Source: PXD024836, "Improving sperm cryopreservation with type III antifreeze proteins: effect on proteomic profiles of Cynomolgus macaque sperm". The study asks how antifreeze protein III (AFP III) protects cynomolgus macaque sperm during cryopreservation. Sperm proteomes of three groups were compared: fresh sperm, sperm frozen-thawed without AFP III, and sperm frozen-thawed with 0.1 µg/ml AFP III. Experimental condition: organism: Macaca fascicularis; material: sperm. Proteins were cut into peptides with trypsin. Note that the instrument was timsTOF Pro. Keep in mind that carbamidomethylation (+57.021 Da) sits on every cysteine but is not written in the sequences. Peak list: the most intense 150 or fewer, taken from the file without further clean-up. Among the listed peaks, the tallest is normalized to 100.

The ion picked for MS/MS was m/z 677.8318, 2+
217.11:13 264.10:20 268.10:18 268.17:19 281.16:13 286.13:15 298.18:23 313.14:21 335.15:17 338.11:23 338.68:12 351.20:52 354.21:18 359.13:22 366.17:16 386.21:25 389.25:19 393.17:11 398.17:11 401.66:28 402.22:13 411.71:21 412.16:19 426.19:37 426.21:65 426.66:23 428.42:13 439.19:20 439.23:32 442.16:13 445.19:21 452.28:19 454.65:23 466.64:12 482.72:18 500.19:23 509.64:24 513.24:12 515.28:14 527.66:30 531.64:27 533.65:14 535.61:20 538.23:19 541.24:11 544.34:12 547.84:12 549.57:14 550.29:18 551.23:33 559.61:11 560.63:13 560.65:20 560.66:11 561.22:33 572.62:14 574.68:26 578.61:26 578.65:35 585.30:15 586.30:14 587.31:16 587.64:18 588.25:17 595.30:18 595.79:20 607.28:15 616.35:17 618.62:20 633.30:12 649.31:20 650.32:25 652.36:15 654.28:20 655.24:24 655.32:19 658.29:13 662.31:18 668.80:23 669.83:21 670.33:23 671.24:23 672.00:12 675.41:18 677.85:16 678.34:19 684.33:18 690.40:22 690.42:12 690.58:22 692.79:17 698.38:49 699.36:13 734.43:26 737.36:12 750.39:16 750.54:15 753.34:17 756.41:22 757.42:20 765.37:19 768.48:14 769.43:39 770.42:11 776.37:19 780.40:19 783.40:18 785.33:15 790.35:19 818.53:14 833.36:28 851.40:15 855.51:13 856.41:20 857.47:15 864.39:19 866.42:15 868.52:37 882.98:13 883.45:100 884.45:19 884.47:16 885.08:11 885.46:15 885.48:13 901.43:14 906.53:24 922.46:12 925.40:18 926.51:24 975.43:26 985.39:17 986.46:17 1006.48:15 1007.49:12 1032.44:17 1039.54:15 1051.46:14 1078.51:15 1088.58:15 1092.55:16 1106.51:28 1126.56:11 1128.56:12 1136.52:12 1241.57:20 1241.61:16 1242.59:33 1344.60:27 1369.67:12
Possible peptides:
- LDGWNAIFSFGK (prob. 90%)
Modifications: none | Elemental formula: C65H91N15O17 | Mass error: -16.7 ppm | Intensity explained: 13% | Cleavages seen: 8 of 11 | Observed mass: 1353.649 Da
Peak identities:
- b3, 286.13
- y3, 351.20
- y5, 585.30
- y6, 698.38
- b7-NH3, 753.34
- y7, 769.43
- y7 13C, 770.42
- y8-NH3, 866.42
- y8, 883.45
- y8 13C, 884.45
- y8 13C2, 885.46
- b9-H2O, 986.46
- y10, 1126.56
- y11, 1241.61